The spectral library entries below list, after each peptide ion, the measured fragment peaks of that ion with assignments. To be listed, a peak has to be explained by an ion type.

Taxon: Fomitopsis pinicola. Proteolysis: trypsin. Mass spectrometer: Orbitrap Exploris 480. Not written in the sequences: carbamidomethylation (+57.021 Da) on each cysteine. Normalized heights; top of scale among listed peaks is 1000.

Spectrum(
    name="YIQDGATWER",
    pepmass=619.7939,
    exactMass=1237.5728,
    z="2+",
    mz=np.array([136.076,175.119,249.159,277.156,472.716,591.284,719.351,834.382,944.421,945.409,962.431]),
    height=np.array([1000,215,696,161,131,139,342,447,150,140,618]),
    label=["immonium Y","y1","a2","b2","y8-H2O++","y4","y6","y7","y8-H2O","y8-NH3","y8"]
)
Confidence: very high, 99%

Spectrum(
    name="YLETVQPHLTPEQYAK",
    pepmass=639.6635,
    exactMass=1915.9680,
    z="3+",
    mz=np.array([129.102,130.086,136.076,147.113,201.123,213.087,218.149,228.135,231.100,235.119,243.134,249.160,258.109,277.156,329.184,381.214,509.275,543.783,592.312,647.335,647.826,735.372,811.917,820.908,836.420,949.498,950.475,1086.570,1183.617]),
    height=np.array([240,97,1000,124,32,54,47,86,30,51,36,436,33,78,50,39,32,44,106,62,54,117,44,39,91,92,29,36,215]),
    label=["y1-H2O","y1-NH3","immonium Y","y1","y2-NH3","internal ET-H2O","y2","internal VQ","internal ET","internal PH","internal LE","a2","internal EQ","b2","internal TVQ","y3","y4","y9++","y10++","y11-H2O++","y11-NH3++","y6","y14-H2O++","y14++","y7","y8","b8-H2O","y9","y10"]
)
Confidence: very high, 99%

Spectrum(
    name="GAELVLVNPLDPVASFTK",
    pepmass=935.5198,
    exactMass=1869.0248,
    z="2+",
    mz=np.array([120.081,129.066,129.102,147.112,197.127,212.104,213.160,215.139,243.135,248.162,258.109,326.170,343.199,371.191,395.226,425.242,442.266,470.259,482.264,553.298,583.344,749.417,846.425,864.446,1074.579,1171.597,1188.623,1287.688,1400.769]),
    height=np.array([247,279,305,132,158,143,148,170,156,98,531,170,132,603,102,181,251,379,111,210,302,1000,127,111,942,202,475,315,272]),
    label=["immonium F","b2","y1-H2O","y1","internal PV","internal NP","internal LV","internal EL-CO","internal EL","y2","b3","internal PLD","a4","b4","y3","internal LDPV","a5","b5","y4","y5","b6","y7","y8-H2O","y8","y10","y11-NH3","y11","y12","y13"]
)
Confidence: very high, 99%